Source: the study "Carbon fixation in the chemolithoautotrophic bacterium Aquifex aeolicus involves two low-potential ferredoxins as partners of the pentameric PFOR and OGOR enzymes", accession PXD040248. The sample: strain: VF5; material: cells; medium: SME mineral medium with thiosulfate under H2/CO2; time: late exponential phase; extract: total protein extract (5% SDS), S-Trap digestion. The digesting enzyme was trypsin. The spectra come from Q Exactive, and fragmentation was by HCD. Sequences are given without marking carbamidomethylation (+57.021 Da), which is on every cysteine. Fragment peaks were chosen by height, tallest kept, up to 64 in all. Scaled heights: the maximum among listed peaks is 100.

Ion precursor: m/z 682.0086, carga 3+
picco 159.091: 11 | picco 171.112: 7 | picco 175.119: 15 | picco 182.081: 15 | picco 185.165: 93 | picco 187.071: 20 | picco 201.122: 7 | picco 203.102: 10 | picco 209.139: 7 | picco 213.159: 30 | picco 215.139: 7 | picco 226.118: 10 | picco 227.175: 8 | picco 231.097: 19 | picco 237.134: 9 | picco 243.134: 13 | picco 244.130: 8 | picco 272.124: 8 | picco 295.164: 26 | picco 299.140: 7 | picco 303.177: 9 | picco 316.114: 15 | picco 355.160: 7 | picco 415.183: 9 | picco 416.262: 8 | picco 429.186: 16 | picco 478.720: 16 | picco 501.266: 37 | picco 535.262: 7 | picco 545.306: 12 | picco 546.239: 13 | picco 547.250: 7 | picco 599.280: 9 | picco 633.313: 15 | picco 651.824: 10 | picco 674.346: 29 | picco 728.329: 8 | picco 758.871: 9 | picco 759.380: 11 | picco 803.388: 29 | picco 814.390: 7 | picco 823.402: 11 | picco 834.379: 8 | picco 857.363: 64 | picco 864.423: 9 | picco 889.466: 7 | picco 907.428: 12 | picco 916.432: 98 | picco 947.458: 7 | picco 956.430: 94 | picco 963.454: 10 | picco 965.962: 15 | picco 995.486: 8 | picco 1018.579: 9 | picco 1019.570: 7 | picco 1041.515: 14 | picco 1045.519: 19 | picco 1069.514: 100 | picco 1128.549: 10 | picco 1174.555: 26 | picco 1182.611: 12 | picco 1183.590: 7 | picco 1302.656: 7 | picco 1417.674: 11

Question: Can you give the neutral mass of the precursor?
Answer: That works out to 2043.004 Da: (m/z − 1.00728) × 3.

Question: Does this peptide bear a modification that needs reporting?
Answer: The answer is no.

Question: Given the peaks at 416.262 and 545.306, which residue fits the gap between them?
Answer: For a gap of 129.044, the match is glutamate (E), with residue mass 129.043.

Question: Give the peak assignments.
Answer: y1 (175.12); a2 (185.17); b2 (213.16); y2 (303.18); int. GEE (316.11); int. VGEE (415.18); y3 (416.26); y4 (545.31); y10 2+ (651.82); y5 (674.35); y12 2+ (758.87); y6 (803.39); y13-H2O 2+ (814.39); y13 2+ (823.40); y15-H2O 2+ (907.43); y15 2+ (916.43); y16 2+ (965.96); y8 (1045.52); b10 (1128.55); y9 (1174.56); y10 (1302.66); y11 (1417.67)

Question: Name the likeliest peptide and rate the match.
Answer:
* LVGEEVDKEELEEEIQR (confident, 99%)